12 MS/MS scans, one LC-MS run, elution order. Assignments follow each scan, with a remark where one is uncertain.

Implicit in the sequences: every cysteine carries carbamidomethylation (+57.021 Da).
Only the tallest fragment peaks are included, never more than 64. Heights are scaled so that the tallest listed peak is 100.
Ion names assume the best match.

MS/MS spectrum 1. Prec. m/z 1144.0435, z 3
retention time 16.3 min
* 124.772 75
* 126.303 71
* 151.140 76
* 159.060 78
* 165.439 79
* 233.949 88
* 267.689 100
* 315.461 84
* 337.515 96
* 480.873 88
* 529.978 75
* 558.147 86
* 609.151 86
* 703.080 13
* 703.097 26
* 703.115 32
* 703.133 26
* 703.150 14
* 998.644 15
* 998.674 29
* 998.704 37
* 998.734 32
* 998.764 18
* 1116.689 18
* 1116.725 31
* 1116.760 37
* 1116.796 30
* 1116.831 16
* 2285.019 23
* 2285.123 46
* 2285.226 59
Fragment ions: none
Interpretation: none found

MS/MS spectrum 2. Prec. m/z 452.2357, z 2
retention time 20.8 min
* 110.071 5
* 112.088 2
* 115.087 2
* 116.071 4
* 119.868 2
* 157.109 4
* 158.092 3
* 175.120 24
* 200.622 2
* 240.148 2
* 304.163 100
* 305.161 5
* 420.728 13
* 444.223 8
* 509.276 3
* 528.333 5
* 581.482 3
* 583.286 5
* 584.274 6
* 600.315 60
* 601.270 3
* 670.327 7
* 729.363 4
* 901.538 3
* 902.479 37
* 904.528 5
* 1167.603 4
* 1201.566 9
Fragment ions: none
Interpretation: not identified

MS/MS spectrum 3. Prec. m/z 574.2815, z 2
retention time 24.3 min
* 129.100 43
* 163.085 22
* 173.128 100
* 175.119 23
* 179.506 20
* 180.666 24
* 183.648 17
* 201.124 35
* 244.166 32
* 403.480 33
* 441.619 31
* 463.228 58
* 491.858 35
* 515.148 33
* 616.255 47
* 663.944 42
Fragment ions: none
Interpretation: unknown

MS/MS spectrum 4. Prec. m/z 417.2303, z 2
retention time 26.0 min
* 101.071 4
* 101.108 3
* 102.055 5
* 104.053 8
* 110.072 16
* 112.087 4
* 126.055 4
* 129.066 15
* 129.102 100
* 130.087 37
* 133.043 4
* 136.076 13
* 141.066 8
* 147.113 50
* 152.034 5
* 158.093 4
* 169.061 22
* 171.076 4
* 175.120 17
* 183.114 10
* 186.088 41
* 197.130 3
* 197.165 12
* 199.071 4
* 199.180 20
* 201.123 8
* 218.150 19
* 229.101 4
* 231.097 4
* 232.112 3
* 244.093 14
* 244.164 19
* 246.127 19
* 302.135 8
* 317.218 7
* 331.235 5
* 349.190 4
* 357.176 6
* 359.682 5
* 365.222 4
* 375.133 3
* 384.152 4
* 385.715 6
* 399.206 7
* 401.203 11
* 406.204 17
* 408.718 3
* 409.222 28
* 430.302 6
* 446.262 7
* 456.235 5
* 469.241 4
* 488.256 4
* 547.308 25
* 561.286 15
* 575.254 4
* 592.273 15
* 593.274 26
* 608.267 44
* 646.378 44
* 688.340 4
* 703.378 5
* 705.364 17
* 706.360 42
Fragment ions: 147.11 = y1 | 218.15 = y2 | 349.19 = y3 | 592.27 = y5 | 705.36 = y6 | 129.10 = y1-H2O | 130.09 = y1-NH3 | 201.12 = y2-NH3 | 575.25 = y5-NH3 | 688.34 = y6-NH3 | 101.11 = a1 | 408.72 = precursor-NH3²⁺ | 102.06 = imm E | 104.05 = imm M
Interpretation: KINEMAK
Conf.: 90%
Other contenders: none
Modified residues: none
Calculated mass: 832.4477 Da
Matched intensity: 31%
Bond coverage: 5 of 6
Residues whose order the peaks leave open: N3-E4

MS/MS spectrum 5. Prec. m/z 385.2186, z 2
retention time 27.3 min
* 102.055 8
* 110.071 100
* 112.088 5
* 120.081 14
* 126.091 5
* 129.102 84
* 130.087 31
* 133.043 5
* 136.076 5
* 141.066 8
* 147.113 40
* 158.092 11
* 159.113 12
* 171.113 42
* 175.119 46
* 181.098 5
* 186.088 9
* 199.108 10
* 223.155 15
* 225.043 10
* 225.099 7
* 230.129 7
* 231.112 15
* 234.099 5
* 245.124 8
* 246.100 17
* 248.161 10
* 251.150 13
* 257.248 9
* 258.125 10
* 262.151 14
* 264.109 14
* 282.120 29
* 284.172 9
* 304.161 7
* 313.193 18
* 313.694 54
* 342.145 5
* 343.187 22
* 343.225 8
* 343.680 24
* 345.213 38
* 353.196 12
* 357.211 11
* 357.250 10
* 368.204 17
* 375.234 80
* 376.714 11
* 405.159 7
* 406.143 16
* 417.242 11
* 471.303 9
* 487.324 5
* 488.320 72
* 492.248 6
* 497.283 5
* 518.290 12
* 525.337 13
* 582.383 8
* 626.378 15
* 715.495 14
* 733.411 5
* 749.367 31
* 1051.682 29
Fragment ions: 175.12 = y1 | 262.15 = y2 | 375.23 = y3 | 488.32 = y4 | 313.19 = y5²⁺ | 282.12 = b3 | 158.09 = y1-NH3 | 245.12 = y2-NH3 | 264.11 = b3-H2O | 110.07 = imm H | 112.09 = imm R-NH3
Interpretation: GSHIISR
Conf.: 95%
Other contenders: none
Modified residues: none
Calculated mass: 768.4242 Da
Matched intensity: 33%
Bond coverage: 5 of 6
Residues whose order the peaks leave open: G1-S2

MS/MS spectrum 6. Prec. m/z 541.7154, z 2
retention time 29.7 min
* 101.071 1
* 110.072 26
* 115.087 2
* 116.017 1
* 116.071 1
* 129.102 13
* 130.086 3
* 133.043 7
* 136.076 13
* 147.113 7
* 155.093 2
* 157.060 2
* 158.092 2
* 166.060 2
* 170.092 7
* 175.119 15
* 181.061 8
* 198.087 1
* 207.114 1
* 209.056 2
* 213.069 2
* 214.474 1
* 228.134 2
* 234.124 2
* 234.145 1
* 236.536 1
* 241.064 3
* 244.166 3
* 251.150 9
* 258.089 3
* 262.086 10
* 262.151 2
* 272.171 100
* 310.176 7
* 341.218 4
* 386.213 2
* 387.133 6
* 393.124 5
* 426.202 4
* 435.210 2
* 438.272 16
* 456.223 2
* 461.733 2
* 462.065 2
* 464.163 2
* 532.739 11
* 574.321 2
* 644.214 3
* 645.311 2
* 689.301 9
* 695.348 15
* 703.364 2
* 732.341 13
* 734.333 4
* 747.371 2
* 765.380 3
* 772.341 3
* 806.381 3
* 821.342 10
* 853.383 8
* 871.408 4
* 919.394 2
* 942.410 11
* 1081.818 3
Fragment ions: none
Interpretation: unidentified

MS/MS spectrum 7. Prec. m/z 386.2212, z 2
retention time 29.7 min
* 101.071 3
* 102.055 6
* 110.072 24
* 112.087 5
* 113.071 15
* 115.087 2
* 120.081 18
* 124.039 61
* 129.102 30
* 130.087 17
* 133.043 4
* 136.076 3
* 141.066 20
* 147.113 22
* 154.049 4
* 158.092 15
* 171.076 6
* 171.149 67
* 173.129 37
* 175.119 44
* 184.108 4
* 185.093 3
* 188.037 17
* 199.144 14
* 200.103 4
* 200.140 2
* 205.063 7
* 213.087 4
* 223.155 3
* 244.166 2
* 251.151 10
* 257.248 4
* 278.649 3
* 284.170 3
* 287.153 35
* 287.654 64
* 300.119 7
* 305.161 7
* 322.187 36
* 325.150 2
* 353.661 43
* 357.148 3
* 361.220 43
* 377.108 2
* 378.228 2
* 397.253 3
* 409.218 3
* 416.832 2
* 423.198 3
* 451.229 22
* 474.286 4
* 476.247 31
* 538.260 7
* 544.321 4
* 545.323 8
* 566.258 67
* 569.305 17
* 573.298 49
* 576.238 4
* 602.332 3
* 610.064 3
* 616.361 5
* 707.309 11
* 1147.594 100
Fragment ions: 175.12 = y1 | 361.22 = y3 | 476.25 = y4 | 573.30 = y5 | 287.15 = y5²⁺ | 199.14 = b2 | 158.09 = y1-NH3 | 171.15 = a2 | 300.12 = internal-PDS | 112.09 = imm R-NH3
Interpretation: VVPDSVR
Conf.: 50%
Other contenders: other (confidence 50%)

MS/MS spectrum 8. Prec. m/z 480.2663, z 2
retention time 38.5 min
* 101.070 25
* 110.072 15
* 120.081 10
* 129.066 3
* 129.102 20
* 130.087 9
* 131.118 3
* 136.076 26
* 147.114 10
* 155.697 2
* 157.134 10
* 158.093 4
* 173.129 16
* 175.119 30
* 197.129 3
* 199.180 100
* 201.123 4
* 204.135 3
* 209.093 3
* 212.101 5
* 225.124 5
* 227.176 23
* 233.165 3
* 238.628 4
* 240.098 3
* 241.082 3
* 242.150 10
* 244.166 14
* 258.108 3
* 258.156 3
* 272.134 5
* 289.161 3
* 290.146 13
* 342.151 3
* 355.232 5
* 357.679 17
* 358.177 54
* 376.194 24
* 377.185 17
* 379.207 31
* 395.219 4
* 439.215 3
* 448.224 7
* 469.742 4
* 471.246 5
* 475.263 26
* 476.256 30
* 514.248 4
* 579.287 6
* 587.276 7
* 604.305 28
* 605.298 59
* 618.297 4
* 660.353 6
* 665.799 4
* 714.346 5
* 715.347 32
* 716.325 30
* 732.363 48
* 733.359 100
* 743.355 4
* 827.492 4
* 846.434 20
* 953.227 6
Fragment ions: 175.12 = y1 | 289.16 = y2 | 376.19 = y3 | 475.26 = y4 | 604.31 = y5 | 732.36 = y6 | 227.18 = b2 | 355.23 = b3 | 158.09 = y1-NH3 | 272.13 = y2-NH3 | 587.28 = y5-NH3 | 714.35 = y6-H2O | 357.68 = y6-H2O²⁺ | 199.18 = a2 | 240.10 = internal-QE-H2O | 242.15 = internal-LQ | 258.11 = internal-QE | 101.07 = imm Q | 358.18 = y6-H2O²⁺ M+1 | 715.35 = y6-H2O M+1
Interpretation: LLQEVSNR picked at isotope +1
Conf.: 90%
Other contenders: none
Modified residues: none
Calculated mass: 957.5243 Da
Matched intensity: 46%
Bond coverage: 6 of 7
Residues whose order the peaks leave open: none

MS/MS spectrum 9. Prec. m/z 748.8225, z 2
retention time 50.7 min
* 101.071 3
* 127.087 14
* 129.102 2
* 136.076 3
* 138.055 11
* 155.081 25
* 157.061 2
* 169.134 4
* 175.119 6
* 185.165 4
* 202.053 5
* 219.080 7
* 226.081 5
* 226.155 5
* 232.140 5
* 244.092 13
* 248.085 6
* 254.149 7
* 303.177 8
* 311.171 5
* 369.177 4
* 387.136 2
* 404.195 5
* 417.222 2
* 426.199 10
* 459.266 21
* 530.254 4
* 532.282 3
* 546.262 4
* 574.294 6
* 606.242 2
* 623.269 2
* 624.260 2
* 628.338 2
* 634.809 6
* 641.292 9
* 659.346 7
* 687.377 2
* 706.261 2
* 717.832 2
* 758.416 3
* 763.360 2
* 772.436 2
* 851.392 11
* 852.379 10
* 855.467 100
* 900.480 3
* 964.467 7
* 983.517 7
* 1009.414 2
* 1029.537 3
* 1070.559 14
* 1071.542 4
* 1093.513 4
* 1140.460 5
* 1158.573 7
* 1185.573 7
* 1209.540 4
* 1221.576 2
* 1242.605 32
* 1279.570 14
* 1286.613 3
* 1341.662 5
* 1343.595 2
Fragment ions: none
Interpretation: not identified

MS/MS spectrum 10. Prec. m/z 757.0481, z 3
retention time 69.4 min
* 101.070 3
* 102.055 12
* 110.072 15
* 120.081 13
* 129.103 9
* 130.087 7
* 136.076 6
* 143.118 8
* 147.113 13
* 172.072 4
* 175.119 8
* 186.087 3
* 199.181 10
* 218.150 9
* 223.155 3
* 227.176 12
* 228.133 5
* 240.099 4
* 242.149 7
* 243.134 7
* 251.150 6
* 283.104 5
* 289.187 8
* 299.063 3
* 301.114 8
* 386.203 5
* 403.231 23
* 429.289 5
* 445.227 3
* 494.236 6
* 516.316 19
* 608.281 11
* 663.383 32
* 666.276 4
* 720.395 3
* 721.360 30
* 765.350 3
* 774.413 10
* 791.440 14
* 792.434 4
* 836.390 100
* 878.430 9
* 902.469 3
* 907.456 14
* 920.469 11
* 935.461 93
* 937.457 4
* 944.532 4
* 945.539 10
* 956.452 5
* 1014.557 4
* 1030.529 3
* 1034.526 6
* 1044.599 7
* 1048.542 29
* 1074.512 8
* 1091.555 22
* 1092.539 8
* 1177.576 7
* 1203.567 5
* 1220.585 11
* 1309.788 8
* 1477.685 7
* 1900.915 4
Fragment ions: none
Interpretation: none found

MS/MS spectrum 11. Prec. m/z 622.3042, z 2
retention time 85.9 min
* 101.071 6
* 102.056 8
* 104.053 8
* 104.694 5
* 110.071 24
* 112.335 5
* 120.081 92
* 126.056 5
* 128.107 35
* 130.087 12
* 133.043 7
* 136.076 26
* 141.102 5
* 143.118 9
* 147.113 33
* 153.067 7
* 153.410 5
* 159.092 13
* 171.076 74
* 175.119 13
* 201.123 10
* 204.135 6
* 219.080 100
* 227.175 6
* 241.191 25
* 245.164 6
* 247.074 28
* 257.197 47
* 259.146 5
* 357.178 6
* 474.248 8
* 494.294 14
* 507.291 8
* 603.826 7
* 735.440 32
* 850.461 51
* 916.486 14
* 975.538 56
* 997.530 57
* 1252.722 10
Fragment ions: 147.11 = y1 | 494.29 = y4 | 735.44 = y6 | 850.46 = y7 | 997.53 = y8 | 247.07 = b2 | 130.09 = y1-NH3 | 219.08 = a2 | 201.12 = internal-SI | 357.18 = internal-DIQ | 101.07 = imm Q | 104.05 = imm M | 120.08 = imm F
Interpretation: DMFDIQFSIK
Conf.: 90%
Other contenders: none
Modified residues: none
Calculated mass: 1242.5955 Da
Matched intensity: 50%
Bond coverage: 5 of 9
Residues whose order the peaks leave open: D1-M2, I5-Q6, F7-I9

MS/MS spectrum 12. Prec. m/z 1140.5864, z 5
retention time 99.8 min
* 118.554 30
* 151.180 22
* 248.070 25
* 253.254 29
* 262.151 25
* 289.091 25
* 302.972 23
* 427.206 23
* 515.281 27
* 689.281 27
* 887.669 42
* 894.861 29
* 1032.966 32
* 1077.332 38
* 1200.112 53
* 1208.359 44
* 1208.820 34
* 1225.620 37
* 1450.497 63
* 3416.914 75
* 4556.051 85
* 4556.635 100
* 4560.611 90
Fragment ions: none
Interpretation: no confident match

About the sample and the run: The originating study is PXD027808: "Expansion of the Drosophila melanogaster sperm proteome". Biological source: Drosophila melanogaster. The sample: strain: w1118; material: sperm from seminal vesicles; time: 7 days old; medium: cornmeal medium. Proteolysis was carried out with trypsin. The experiment used Q Exactive as its mass spectrometer.